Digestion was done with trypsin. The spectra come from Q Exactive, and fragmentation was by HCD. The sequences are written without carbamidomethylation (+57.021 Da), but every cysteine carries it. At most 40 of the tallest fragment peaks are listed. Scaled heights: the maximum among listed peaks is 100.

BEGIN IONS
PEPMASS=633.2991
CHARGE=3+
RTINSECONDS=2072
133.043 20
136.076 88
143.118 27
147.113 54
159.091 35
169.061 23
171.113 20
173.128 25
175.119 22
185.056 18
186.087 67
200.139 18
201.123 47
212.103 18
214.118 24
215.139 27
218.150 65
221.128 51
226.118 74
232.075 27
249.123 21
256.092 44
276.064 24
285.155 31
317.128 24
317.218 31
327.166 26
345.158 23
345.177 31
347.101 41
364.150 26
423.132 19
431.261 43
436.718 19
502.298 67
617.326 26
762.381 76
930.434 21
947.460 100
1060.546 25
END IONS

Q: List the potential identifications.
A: GSVTFDCALGQEMANVAK
Estimated confidence: 99%

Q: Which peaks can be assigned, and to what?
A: y1 at 147.113, y2 at 218.150, y3 at 317.218, y4 at 431.261, y5 at 502.298, y7 at 762.381, y9 at 947.460, y10 at 1060.546, b4 at 345.177, y2-H2O at 200.139, y2-NH3 at 201.123, y8-H2O++ at 436.718, y9-NH3 at 930.434, b3-H2O at 226.118, b4-H2O at 327.166, int(LG-CO) at 143.118, int(LG) at 171.113, int(GQ) at 186.087, int(NV) at 214.118, int(TF-CO) at 221.128, int(CA) at 232.075, int(TF) at 249.123, int(DC) at 276.064, int(ANV) at 285.155, int(MAN) at 317.128, int(CAL) at 345.158, int(DCA) at 347.101, int(TFD) at 364.150, int(FDC) at 423.132, imm C(cam) at 133.043